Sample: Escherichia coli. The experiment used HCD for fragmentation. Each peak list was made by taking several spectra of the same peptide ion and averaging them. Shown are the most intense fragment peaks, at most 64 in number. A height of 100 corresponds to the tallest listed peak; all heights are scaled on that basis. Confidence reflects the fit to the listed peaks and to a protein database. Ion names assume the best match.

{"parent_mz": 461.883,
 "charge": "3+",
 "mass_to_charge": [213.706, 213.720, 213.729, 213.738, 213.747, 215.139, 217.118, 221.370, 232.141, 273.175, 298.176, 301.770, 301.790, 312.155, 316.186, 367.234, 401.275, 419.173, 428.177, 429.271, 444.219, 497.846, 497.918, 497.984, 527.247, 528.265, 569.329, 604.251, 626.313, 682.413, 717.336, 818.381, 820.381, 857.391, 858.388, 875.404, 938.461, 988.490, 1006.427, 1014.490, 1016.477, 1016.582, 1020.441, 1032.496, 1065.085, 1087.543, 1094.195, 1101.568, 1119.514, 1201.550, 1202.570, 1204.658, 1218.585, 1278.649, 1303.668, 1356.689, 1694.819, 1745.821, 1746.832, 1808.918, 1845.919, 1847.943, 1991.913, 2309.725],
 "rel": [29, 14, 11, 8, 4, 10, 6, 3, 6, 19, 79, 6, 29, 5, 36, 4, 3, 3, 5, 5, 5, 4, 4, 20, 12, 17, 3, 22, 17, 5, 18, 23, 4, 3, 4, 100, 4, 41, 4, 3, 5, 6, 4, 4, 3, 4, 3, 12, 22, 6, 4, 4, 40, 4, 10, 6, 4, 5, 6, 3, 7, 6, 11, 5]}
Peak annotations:
y4 444.219
y5 604.251
y6 717.336
y7 818.381
y8 875.404
y9 988.490
y10 1101.568
y8-H2O 857.391
y8-NH3 858.388
b3-H3PO4 298.176
b6-H3PO4 569.329
b7-H3PO4 682.413
b10-H3PO4 1014.490
int. TL 215.139
Top hit: T[Phospho]TLLGTLC[Carbamidomethyl]GDPR
Confidence: 70%
Other contenders: TT[Phospho]LLGTLC[Carbamidomethyl]GDPR [25%]
Species: Escherichia coli